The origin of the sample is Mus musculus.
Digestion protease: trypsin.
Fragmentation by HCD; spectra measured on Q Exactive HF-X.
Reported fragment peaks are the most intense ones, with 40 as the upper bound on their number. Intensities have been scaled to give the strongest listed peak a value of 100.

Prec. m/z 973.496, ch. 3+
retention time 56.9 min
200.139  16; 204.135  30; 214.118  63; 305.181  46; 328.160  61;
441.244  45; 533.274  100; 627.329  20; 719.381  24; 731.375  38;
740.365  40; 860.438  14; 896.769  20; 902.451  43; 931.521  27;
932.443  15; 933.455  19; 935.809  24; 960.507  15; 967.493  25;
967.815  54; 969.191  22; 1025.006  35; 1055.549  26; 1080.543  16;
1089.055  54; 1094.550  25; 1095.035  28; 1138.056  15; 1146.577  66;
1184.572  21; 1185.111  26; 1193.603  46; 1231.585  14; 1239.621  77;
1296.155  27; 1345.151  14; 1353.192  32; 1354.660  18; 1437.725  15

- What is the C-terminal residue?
  Lysine, K.

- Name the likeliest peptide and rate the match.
  NVNLWDKNSQGGPAPREPNLPTPMTGK
P(correct): 99%
Other candidates: n/a

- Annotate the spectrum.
  y2 at 204.14, y3 at 305.18, y5 at 533.27, y7 at 731.38, y10 at 1055.55, y13 at 1437.73, y13++ at 719.38, y17++ at 860.44, y20++ at 1025.01, y21++ at 1089.06, y22++ at 1146.58, y23++ at 1239.62, y24++ at 1296.16, y25++ at 1353.19, y25+++ at 902.45, b2 at 214.12, b3 at 328.16, b4 at 441.24, b5 at 627.33, b17++ at 932.44, b20++ at 1094.55, b22++ at 1193.60, y21-NH3++ at 1080.54, y22-NH3++ at 1138.06, b22-H2O++ at 1184.57, prec-H2O+++ at 967.49, prec-NH3+++ at 967.82